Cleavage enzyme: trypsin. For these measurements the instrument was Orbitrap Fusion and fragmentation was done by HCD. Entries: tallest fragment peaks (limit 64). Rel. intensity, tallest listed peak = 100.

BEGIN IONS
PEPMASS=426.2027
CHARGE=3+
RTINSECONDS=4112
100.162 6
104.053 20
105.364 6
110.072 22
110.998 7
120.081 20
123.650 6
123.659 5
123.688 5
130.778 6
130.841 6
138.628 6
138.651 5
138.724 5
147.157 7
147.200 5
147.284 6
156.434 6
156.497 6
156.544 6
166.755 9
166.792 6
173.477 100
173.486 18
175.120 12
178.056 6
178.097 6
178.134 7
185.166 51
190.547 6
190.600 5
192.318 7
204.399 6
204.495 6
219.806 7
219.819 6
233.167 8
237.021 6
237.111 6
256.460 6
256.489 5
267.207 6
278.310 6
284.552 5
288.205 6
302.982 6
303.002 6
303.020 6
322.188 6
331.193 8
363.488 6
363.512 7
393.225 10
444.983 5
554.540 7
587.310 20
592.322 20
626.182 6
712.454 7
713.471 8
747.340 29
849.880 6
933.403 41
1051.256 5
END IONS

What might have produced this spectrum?
IVMGEC(cam)GHAFR
Posterior probability: 0.99

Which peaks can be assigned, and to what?
- 175.120: y1+
- 322.188: y2+
- 393.225: y3+
- 587.310: y5+
- 747.340: y6+
- 933.403: y8+
- 185.166: a2+
- 104.053: imm. M
- 110.072: imm. H
- 120.081: imm. F